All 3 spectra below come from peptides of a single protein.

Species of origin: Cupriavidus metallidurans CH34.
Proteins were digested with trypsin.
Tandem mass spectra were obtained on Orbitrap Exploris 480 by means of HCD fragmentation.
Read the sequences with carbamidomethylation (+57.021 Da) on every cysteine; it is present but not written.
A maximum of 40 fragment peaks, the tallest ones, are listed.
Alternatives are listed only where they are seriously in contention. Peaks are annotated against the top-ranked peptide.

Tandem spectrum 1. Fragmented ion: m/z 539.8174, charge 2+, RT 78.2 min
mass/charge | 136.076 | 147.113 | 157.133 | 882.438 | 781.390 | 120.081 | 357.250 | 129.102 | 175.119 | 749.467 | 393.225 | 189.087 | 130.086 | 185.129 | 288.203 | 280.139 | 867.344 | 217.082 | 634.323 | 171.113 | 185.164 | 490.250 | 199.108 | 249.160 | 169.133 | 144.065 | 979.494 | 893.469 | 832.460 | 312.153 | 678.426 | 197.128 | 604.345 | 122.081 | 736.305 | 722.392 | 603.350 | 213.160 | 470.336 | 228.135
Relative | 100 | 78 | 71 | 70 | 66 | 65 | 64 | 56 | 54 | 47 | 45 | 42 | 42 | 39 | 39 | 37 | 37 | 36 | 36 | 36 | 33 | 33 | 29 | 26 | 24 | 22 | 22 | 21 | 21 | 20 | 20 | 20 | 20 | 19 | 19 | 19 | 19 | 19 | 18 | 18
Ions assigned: 147.113 is y1; 357.250 is y3; 129.102 is y1-H2O; 749.467 is y7; 393.225 is internal IAAH; 189.087 is a2; 130.086 is y1-NH3; 280.139 is internal AAH; 217.082 is b2; 312.153 is b3-H2O; 678.426 is y6; 722.392 is b7; 470.336 is y4
Leading candidate: DTIAAHLPIK - high, 99%

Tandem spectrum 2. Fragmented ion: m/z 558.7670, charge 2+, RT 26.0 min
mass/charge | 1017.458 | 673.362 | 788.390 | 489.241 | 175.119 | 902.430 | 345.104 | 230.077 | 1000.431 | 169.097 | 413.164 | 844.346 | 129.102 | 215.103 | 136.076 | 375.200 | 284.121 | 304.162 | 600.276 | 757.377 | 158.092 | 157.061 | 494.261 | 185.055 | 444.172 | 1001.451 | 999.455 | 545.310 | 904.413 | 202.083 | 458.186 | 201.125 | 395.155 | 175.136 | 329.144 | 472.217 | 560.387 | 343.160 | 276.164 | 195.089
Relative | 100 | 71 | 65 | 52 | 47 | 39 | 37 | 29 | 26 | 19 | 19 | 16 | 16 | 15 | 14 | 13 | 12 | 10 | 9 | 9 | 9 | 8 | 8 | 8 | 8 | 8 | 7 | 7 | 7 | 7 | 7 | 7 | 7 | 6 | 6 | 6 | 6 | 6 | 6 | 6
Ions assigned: 1017.458 is y9; 673.362 is y6; 788.390 is y7; 489.241 is y4; 175.119 is y1; 902.430 is y8; 345.104 is internal N[Deamidated]ND; 230.077 is internal N[Deamidated]N; 1000.431 is y9-NH3; 215.103 is b2; 375.200 is y3; 304.162 is y2; 158.092 is y1-NH3; 444.172 is b4; 999.455 is y9-H2O; 202.083 is internal N[Deamidated]N-CO; 458.186 is internal N[Deamidated]NDL; 329.144 is b3; 472.217 is y4-NH3; 343.160 is internal NDL
Leading candidate: VN[Deamidated]NDLANAER - high, 99%

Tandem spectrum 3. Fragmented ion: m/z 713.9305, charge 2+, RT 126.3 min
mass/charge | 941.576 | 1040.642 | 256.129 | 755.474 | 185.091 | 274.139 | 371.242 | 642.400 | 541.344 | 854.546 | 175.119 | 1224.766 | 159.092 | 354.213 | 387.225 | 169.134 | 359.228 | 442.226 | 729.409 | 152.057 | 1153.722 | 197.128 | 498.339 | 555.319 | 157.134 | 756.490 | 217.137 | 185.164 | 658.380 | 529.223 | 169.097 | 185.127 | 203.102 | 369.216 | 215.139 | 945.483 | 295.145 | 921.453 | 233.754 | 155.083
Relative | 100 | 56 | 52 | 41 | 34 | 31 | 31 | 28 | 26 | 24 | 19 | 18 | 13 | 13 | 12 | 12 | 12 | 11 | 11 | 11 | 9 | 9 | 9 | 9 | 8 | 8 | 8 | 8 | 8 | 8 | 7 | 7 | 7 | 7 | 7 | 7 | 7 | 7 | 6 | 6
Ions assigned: 941.576 is y9; 1040.642 is y10; 256.129 is b3-H2O; 755.474 is y7; 185.091 is b2-H2O; 274.139 is b3; 371.242 is y3; 642.400 is y6; 541.344 is y5; 854.546 is y8; 175.119 is y1; 1224.766 is y12; 354.213 is y3-NH3; 387.225 is b4; 169.134 is internal PV-CO; 359.228 is a4; 1153.722 is y11; 197.128 is internal PV; 555.319 is b6-H2O; 157.134 is internal AL-CO; 185.127 is internal AL; 203.102 is b2; 369.216 is b4-H2O; 215.139 is internal LT
Leading candidate: TTALVSVLTGIPVR - fairly high, 90%

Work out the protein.
Lon protease (lon, Q1LM64).

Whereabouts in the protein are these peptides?
DTIAAHLPIK (170-179), VNNDLANAER (311-320), TTALVSVLTGIPVR (687-700).

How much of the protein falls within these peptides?
34 out of 803 residues (4%).